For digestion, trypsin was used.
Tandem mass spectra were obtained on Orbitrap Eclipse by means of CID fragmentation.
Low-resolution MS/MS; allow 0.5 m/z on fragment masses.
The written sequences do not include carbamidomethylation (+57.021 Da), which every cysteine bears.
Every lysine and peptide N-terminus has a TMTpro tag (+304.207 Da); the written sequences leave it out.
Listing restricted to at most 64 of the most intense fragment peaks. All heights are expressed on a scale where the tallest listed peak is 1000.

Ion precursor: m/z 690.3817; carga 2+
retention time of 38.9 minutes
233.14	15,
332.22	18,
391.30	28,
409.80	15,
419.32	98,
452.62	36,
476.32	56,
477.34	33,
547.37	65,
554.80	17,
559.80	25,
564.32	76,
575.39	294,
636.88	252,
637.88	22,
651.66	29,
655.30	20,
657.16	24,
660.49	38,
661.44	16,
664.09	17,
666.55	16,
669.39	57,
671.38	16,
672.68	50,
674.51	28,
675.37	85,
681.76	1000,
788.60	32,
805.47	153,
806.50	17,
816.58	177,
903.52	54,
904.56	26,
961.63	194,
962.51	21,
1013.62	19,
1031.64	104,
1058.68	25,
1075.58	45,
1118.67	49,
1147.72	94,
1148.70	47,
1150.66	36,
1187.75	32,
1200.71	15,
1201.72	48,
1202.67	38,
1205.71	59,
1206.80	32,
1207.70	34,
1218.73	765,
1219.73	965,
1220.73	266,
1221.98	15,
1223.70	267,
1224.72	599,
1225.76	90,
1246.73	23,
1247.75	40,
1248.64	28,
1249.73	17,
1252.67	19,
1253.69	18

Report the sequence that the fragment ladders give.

The precursor's neutral mass is 1378.749 Da, given m/z 690.3817 and charge 2+.

Starting from water plus a proton (19.018), the y series reads from the C-terminus:
y? 477.34: +458.32 = an open gap
y? 564.32: +86.98 = S
y? 805.47: +241.15 = a gap (could be L/I + Q, in either order)
y? 961.63: +156.16 = a gap (could be R, or G + V, in either order)
Subtracting the last y ion from MH+: 418.13 = N with the terminal +304.21

b ions read from the N-terminal end; the starting point is a proton (1.007):
b1 419.32: +418.31 = N with the terminal +304.21
b2 476.32: +57.00 = G
b3 575.39: +99.07 = V
b5 816.58: +241.19 = a gap (could be L/I + Q, in either order)
b6 903.52: +86.94 = S
b7 1031.64: +128.12 = Q
b8 1118.67: +87.03 = S
b9 1205.71: +87.04 = S
From the end of the b ladder to the whole peptide (MH+, less water): 156.04 = R

Combined: NGV[241.19]SQSSR. These steps give only the mass of each gap.

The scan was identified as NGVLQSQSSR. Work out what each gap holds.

Gap 241.19 -> LQ (241.143)
Calculated mass 1378.749 Da; observed 1378.749 Da.

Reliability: 0.99
Peak assignments:
391.30 a1
419.32 b1
476.32 b2
477.34 y4
564.32 y5
575.39 b3
660.49 a4
674.51 y6-H2O
675.37 y6-NH3
681.76 precursor-H2O++
788.60 a5
805.47 y7
806.50 y7 M+1
816.58 b5
903.52 b6
961.63 y9
962.51 y9 M+1
1013.62 b7-H2O
1031.64 b7
1118.67 b8
1187.75 b9-H2O
1205.71 b9
1206.80 b9 M+1